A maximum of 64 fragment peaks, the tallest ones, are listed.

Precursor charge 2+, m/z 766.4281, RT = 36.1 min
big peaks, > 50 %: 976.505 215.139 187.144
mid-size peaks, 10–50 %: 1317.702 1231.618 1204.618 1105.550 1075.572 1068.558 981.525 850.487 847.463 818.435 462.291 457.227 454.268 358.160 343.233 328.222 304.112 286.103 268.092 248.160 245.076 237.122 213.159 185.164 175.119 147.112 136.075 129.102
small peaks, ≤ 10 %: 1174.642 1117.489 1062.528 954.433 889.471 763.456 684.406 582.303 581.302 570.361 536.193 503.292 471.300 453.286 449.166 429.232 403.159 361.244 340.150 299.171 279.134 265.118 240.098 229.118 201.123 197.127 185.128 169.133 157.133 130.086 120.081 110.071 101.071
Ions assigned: imm(Q) 101.071 | y1-H2O 129.102 | y1-NH3 130.086 | imm(Y) 136.075 | y1 147.112 | int(LV-CO) 185.164 | a2 187.144 | b2-H2O 197.127 | int(VE-CO) 201.123 | int(LV) 213.159 | b2 215.139 | int(VE) 229.118 | b3 328.222 | y3 343.233 | y4-NH3 454.268 | y5 570.361 | y6 684.406 | y7 847.463 | y8 976.505 | y9 1105.550 | y10 1204.618 | y11 1317.702
Best match: TILVEEYNVQPVK - fairly high, 90%
Modifications: none
Chemical formula: C70H114N16O22
Explained intensity: 55%
Cleavages seen: 9 of 12
Protein: Serine/threonine-protein phosphatase PP2A-5 catalytic subunit (PP2A5, O04951)
Protein's organism: Arabidopsis thaliana
Measured neutral mass: 1530.842 Da
Apparently also in the isolation window: EDLVVSASLDQTVR, 2+, precursor 766.40. Ions: y1 175.119 | b2 245.076 | b3 358.160 | b4 457.227 | y4 503.292 | y7 818.435 | y8 889.471 | y10 1075.572 | y11 1174.642

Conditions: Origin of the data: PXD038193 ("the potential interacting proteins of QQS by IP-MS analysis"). Sample origin: Arabidopsis thaliana. Sample conditions: material: anthers; time: flower stage 12-15; genotype: QQS overexpression (35S:QQS-Flag); extract: anti-FLAG immunoprecipitation. Proteolysis: trypsin. Which instrument and fragmentation? LTQ and HCD.